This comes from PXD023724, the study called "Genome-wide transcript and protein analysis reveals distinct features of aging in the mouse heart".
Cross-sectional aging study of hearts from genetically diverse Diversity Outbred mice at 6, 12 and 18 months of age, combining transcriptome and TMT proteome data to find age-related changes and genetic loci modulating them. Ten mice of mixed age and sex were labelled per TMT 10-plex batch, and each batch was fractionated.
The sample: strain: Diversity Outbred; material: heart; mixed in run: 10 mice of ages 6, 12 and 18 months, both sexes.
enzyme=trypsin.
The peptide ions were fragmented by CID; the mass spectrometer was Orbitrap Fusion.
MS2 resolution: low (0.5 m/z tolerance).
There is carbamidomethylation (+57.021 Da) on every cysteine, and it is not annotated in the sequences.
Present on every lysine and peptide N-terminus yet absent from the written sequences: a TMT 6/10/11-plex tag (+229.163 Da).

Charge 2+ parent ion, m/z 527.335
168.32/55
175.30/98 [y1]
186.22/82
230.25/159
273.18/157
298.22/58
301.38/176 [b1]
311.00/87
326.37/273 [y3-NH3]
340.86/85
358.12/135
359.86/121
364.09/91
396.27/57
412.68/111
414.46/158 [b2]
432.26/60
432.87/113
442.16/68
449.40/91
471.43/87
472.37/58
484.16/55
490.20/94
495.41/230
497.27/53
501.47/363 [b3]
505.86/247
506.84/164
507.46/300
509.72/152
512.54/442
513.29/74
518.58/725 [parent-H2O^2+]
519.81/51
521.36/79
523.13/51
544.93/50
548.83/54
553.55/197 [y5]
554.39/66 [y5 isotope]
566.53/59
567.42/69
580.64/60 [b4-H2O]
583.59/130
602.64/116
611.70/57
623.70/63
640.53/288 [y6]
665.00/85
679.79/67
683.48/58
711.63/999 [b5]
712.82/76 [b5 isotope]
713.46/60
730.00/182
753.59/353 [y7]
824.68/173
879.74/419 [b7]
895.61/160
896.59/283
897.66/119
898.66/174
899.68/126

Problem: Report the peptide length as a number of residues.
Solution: A total of 8 residues.

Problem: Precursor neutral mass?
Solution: 1052.655 Da; that is (m/z − 1.00728) times 2.

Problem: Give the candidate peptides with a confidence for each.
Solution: ALSPLPAR (high, 90%)

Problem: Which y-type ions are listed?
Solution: y1, y5, y6 and y7.

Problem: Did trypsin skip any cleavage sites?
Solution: Missed sites: 0.

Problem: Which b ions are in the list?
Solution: b1, b2, b3, b5 and b7.

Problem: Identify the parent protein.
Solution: Pleckstrin homology-like domain family B member 1 (Phldb1, Q6PDH0), residues 470 to 477.